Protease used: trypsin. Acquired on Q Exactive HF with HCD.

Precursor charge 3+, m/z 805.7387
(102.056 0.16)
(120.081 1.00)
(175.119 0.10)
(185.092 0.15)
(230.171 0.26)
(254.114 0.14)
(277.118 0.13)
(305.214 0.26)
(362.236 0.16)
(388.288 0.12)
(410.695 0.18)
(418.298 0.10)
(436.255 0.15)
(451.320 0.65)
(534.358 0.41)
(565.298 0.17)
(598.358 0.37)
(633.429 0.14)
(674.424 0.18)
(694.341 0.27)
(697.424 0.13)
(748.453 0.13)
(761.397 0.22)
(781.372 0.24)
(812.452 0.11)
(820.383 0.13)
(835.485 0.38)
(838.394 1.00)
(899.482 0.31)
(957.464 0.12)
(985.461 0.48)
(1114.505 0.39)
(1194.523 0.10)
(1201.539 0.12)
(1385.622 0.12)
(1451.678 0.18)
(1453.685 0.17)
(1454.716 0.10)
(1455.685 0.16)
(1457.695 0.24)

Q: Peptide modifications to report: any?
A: Yes, the peptide bears a TMTpro tag on the N-terminus, oxidation on M15 and a TMTpro tag on K16.

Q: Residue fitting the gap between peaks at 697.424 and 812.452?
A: The separation is 115.028, consistent with aspartate (D) at residue mass 115.027.

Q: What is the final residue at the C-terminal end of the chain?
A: K, that is, lysine.

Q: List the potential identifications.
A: (tmtpro)-MEESGFESTTISDVM(ox)K(tmtpro) (99%)

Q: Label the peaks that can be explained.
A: 451.320 y1; 598.358 y2; 697.424 y3; 812.452 y4; 899.482 y5; 436.255 b1; 565.298 b2; 694.341 b3; 781.372 b4; 838.394 b5; 985.461 b6; 1114.505 b7; 1201.539 b8; 534.358 y2-CH4SO; 633.429 y3-CH4SO; 748.453 y4-CH4SO; 835.485 y5-CH4SO; 820.383 b5-H2O; 1385.622 b10-H2O; 957.464 a6; 277.118 int FE; 102.056 imm(E); 120.081 imm(F); 305.214 tag ion

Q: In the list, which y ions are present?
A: y1, y2, y3, y4 and y5.

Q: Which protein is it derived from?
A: CBS domain-containing protein CBSX3, mitochondrial (CBSX3, Q9LEV3), residues 47 to 62 (other genes whose proteins hold it: 2).

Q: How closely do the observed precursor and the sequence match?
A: With a calculated m/z of 805.7354, the error comes to +4.2 ppm.